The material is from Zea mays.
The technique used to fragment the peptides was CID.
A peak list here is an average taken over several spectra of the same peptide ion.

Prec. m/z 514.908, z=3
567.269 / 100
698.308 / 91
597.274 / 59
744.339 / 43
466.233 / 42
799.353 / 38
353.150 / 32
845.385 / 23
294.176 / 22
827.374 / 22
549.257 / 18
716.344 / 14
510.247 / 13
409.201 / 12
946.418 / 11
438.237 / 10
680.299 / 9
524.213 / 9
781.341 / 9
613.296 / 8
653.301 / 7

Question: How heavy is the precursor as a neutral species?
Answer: The calculation (m/z − 1.00728) × 3 returns 1541.702 Da.

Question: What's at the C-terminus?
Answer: Lysine, symbol K.

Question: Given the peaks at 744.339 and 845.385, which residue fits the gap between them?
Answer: The residue matching the gap of 101.046 is threonine (T), residue mass 101.048.

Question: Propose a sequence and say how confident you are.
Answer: TNHIMFTMGTDFK (99%)

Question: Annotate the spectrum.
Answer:
567.269,y5
698.308,y6
597.274,b5
744.339,b6
466.233,b4
799.353,y7
353.150,b3
845.385,b7
294.176,y2
827.374,b7-H2O
549.257,y5-H2O
716.344,a6
510.247,y4
409.201,y3
946.418,y8
438.237,a4
680.299,y6-H2O
781.341,y7-H2O

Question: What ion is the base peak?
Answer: The peak at m/z 567.269 is the ion y5, which here means the last 5 residues (GTDFK), charge 1+.

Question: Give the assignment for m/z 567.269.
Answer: m/z 567.269 represents y5, namely the last 5 residues (GTDFK), charge 1+.